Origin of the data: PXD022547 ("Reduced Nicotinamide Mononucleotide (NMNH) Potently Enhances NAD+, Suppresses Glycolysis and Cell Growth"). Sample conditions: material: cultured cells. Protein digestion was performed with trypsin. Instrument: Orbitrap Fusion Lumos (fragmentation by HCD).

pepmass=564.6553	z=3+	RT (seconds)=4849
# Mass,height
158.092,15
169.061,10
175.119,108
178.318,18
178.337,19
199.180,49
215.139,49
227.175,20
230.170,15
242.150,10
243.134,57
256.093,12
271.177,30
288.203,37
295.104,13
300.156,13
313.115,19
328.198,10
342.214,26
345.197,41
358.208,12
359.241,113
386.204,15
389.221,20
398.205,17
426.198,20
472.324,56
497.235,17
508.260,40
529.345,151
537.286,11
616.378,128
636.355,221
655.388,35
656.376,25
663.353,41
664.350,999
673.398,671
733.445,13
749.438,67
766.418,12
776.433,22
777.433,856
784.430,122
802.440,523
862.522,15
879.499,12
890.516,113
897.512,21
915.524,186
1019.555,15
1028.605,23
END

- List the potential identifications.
  (+229.16)-DYGVLLEGSGLALR
How sure: 99%
Runners-up: -

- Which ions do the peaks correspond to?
  158.092	y1-NH3+
175.119	y1+
199.180	LL-CO internal
215.139	LE-CO internal
227.175	LL internal
230.170	cleaved tag
242.150	GLA internal
243.134	LE internal
271.177	y2-NH3+
288.203	y2+
300.156	LEG internal
328.198	y7-H2O++
342.214	y3-NH3+
345.197	b1+
359.241	y3+
472.324	y4+
508.260	b2+
529.345	y5+
537.286	a3+
616.378	y6+
636.355	a4+
655.388	y7-H2O+
656.376	y7-NH3+
664.350	b4+
673.398	y7+
749.438	a5+
777.433	b5+
784.430	y8-H2O+
802.440	y8+
862.522	a6+
890.516	b6+
897.512	y9-H2O+
915.524	y9+
1019.555	b7+
1028.605	y10+

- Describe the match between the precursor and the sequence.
  Expected m/z 564.6558; deviation -0.9 ppm.

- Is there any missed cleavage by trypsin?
  No, none.

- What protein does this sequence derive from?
  Thioredoxin-dependent peroxide reductase, mitochondrial (PRDX3, P30048), residues 171 to 184.

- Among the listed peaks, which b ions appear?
  b1, b2, b4, b5, b6 and b7.